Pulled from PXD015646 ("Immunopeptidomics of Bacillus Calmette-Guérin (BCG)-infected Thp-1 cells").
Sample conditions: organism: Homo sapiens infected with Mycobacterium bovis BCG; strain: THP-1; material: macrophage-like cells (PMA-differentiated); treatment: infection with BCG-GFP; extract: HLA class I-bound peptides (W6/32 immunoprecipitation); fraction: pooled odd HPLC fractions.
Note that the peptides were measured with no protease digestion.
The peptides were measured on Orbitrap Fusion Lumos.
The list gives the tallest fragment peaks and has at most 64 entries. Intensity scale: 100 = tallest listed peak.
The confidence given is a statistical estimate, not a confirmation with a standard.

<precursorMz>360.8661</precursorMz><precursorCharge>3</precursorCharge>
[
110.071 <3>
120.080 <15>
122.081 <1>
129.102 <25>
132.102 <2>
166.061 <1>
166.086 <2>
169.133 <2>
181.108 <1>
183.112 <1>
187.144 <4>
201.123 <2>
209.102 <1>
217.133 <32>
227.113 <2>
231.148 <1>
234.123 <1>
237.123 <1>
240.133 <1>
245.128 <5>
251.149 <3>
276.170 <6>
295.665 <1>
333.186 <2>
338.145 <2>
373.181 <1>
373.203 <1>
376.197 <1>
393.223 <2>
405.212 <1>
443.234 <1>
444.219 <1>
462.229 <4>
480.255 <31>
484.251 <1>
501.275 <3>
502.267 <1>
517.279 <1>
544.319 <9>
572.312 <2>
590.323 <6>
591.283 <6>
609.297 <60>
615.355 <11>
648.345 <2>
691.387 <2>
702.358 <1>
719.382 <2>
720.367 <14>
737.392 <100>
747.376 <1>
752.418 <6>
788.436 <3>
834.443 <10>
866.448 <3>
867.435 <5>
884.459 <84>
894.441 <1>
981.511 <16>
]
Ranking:
- VPFKESRAF	0.99
Molecular formula: C51H77N13O13 | Monoisotopic mass: 1079.5764 Da | Bond coverage: 8 of 8 | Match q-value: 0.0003 | Protein match: Maestro heat-like repeat-containing protein family member 1 (MROH1, Q8NDA8) | Measured neutral mass: 1079.576 Da
Assigned peaks: y_1 +F 166.086, y_2 +A 237.123, y_3 +R 393.223, y_4 +S 480.255, y_5 +E 609.297, y_6 +K 737.392, y_7 +F 884.459, y_8 +P 981.511, y_3-NH3 376.197, y_5-H2O 591.283, y_6-H2O 719.382, y_6-NH3 720.367, y_7-H2O 866.448, y_7-NH3 867.435, a_2 169.133, internal PF-CO 217.133, internal PF 245.128, internal FK 276.170, internal ESR 373.181, internal FKE 405.212, internal ESRA 444.219, internal KESR 501.275, internal PFKE 502.267, immonium F 120.080